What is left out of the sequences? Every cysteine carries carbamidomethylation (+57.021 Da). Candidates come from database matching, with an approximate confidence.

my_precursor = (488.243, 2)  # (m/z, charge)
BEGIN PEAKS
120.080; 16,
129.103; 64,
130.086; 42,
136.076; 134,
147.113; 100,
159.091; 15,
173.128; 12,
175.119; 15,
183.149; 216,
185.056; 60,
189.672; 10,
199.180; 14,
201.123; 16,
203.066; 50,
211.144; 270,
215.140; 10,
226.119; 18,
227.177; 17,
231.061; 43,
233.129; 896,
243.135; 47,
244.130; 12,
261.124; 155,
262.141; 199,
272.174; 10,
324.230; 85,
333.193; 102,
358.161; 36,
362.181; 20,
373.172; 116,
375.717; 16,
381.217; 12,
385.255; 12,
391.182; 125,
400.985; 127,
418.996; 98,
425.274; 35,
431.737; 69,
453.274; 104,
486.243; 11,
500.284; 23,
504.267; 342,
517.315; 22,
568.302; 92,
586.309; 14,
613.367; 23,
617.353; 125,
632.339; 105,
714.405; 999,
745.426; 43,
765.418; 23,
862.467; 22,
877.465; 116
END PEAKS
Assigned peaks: y1 147.113 | y2 333.193 | y4 517.315 | y5 632.339 | y6 745.426 | b2 231.061 | y1-H2O 129.103 | y1-NH3 130.086 | y4-NH3 500.284 | a2 203.066 | imm. W 159.091
Proposed peptide: DDLDAIWK, 0.90
Calculated mass: 974.4709 Da
Matched intensity: 11%
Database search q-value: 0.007
Residues the ladder does not order: A5-I6

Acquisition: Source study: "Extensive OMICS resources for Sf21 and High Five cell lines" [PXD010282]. Species listed for the study: Spodoptera frugiperda and Trichoplusia ni. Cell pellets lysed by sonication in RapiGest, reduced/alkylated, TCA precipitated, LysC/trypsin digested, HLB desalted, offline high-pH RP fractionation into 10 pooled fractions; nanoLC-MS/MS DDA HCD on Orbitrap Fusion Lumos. Conditions of this sample: strain: High Five; material: cells; extract: tryptic peptides, high pH reversed-phase prefractionated; method: MaxQuant Andromeda peak list, HCD FTMS. Proteins were proteolysed with trypsin. Fragments with a clear isotope pattern were recalculated as singly charged ions.